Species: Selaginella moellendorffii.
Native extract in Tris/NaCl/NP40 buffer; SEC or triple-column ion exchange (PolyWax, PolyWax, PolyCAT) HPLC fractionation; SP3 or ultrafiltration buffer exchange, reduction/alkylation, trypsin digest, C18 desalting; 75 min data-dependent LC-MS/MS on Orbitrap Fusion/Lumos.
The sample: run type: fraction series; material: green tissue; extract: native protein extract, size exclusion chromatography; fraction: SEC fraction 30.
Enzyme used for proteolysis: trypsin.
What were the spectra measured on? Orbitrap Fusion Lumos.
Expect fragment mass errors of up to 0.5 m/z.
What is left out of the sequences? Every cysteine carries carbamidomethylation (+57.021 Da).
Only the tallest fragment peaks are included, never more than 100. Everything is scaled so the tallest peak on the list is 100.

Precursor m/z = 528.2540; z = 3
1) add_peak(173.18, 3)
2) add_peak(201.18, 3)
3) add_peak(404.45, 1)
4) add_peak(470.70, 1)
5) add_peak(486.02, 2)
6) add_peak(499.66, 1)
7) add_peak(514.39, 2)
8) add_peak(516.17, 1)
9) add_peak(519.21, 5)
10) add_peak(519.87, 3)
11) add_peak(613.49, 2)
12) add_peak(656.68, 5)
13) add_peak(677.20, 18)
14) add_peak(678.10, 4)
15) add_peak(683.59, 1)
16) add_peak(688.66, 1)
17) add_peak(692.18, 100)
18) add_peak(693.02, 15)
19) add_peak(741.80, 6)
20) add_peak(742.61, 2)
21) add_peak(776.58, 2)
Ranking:
  SLADKYEYVM(+15.99)YGK (99%)
Calculated monoisotopic mass: 1581.7385 Da; Intensity explained: 64%; Cleavages seen: 4 of 12; Protein: DNA-directed RNA polymerases I, II, and III subunit RPABC3 (SELMODRAFT_104121, D8RXW5); Residues: 84-96; Measured neutral mass: 1581.740 Da
What each peak is:
173.18  a2
201.18  b2
514.39  y4
656.68  y10^2
692.18  y11^2
776.58  y6